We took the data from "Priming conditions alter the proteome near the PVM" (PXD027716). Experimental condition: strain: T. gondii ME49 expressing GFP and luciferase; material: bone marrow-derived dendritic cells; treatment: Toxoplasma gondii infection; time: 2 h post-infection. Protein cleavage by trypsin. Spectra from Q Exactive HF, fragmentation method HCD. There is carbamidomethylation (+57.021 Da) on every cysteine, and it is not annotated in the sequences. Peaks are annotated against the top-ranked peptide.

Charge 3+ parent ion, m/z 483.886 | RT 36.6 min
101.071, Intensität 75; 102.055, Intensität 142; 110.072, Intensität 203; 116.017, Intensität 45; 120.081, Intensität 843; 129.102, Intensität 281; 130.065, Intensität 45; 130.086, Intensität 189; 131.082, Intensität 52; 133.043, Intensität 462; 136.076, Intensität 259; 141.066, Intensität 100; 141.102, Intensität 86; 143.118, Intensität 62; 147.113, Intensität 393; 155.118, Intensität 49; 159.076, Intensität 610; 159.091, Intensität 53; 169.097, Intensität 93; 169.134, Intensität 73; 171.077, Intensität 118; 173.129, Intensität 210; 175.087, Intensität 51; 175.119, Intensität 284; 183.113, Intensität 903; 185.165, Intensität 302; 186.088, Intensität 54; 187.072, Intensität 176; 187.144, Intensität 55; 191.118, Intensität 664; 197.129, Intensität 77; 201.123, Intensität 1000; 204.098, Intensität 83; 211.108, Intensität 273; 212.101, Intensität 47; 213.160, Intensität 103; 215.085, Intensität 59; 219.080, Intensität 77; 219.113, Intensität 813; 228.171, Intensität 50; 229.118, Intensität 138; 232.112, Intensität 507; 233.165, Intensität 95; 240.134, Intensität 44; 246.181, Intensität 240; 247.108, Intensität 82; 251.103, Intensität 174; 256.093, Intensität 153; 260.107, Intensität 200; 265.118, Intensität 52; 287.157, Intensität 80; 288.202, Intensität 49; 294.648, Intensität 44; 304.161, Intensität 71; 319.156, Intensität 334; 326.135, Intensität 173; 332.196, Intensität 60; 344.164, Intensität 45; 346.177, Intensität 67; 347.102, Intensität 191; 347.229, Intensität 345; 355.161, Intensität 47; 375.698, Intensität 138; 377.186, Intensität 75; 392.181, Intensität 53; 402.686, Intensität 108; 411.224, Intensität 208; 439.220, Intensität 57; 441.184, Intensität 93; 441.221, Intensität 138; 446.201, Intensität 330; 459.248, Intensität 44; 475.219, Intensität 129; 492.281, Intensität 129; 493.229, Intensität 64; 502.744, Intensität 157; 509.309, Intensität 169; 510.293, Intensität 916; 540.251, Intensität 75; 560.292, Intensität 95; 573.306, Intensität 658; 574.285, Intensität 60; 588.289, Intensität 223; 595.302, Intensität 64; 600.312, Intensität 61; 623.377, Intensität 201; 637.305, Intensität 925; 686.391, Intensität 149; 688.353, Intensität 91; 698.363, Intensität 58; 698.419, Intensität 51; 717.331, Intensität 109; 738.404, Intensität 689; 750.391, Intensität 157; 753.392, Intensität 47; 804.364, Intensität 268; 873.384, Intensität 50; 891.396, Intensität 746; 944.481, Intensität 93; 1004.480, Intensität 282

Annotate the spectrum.
175.12 -> y1 | 304.16 -> y2 | 441.22 -> y3 | 588.29 -> y4 | 294.65 -> y4^2 | 717.33 -> y5 | 804.36 -> y6 | 402.69 -> y6^2 | 891.40 -> y7 | 446.20 -> y7^2 | 1004.48 -> y8 | 502.74 -> y8^2 | 187.07 -> b2 | 347.10 -> b3 | 873.38 -> y7-18 | 159.08 -> a2 | 102.06 -> immonium E | 110.07 -> immonium H | 120.08 -> immonium F | 133.04 -> immonium C(cam)

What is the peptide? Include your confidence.
DACVISSEFHER
P(correct): 99%
Lower-ranked matches: none
Likely co-fragmented peptide: EVDIYTVK (2+, m/z 483.76): 147.11 -> y1 | 229.12 -> b2 | 246.18 -> y2 | 347.23 -> y3 | 510.29 -> y4 | 623.38 -> y5 | 738.40 -> y6